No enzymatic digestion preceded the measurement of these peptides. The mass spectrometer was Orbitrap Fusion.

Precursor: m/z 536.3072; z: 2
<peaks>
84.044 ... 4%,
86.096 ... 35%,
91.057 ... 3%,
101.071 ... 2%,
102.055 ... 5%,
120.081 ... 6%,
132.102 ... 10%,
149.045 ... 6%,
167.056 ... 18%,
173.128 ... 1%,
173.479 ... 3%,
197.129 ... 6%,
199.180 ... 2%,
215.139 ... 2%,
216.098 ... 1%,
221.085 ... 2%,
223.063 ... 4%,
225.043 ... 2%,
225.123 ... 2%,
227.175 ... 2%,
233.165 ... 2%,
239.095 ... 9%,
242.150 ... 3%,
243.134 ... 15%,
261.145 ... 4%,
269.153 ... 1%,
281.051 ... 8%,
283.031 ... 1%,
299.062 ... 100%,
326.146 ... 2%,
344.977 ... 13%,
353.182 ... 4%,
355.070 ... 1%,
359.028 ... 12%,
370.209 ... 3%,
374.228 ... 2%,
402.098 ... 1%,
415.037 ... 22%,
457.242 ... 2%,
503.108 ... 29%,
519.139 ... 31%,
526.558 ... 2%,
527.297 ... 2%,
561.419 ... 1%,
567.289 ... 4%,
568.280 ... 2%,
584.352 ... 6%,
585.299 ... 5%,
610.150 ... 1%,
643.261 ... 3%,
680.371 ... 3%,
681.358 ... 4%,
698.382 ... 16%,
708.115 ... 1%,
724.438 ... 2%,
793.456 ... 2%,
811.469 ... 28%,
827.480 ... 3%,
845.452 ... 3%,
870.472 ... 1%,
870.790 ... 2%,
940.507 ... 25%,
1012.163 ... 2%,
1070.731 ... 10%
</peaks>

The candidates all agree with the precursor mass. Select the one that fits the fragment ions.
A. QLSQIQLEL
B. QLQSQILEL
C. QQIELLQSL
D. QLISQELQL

Result: B, QLQSQILEL. Ion matches (b and y): 8 for A, 10 for B, 3 for C and 3 for D.

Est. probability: 0.99
Peaks accounted for:
| m/z | ion |
|---|---|
| 84.04 | Imm-E-H2O |
| 86.10 | Imm-L/I |
| 101.07 | a1 |
| 102.06 | Imm-E |
| 132.10 | y1 |
| 225.12 | b2-NH3 |
| 242.15 | b2 |
| 243.13 | y2-H2O |
| 261.15 | y2 |
| 353.18 | b3-NH3 |
| 370.21 | b3 |
| 374.23 | y3 |
| 457.24 | b4 |
| 527.30 | precursor-H2O²⁺ |
| 567.29 | b5-H2O |
| 585.30 | b5 |
| 680.37 | b6-H2O |
| 681.36 | b6-NH3 |
| 698.38 | b6 |
| 793.46 | b7-H2O |
| 811.47 | b7 |
| 940.51 | b8 |